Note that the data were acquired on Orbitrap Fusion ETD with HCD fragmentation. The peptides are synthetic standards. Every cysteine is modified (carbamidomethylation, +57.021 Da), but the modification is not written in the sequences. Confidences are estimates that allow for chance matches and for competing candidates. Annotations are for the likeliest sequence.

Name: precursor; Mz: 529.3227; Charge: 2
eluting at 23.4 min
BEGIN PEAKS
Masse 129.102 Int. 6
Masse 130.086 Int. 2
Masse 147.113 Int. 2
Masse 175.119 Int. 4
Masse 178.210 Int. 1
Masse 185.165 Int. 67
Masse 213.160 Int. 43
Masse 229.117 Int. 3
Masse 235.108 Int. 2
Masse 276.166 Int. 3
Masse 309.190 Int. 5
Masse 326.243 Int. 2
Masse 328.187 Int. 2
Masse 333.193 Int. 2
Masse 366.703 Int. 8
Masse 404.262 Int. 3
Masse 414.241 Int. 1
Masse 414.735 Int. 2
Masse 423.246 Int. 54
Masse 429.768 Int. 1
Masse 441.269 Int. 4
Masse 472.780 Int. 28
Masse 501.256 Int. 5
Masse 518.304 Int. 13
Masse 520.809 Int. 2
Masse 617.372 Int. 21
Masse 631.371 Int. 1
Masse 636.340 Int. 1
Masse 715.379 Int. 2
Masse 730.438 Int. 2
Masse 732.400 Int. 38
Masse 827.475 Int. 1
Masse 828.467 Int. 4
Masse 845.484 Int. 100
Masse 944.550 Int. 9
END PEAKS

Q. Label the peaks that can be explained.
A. 845.484 y_7+ | 185.165 a_2+ | 423.246 y_7++ | 213.160 b_2+ | 732.400 y_6+ | 472.780 y_8++ | 617.372 y_5+ | 518.304 y_4+ | 944.550 y_8+ | 366.703 y_6++ | 309.190 y_5++ | 175.119 y_1+ | 441.269 b_4+ | 276.166 y_2+ | 229.117 internal LD | 404.262 y_3+ | 328.187 internal VLD | 326.243 b_3+ | 414.735 y_7-NH3++ | 715.379 y_6-NH3+ | 520.809 prec-NH3++ | 827.475 y_7-H2O+ | 414.241 y_7-H2O++

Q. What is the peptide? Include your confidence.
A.
#1 IVLDVNKTR, near certain

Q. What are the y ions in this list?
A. y1, y2, y3, y4, y5, y6, y7 and y8.

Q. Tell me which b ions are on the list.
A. b2, b3 and b4.

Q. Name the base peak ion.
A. The ion observed at m/z 845.484 is y_7+. It represents the last 7 residues (LDVNKTR), charge 1+.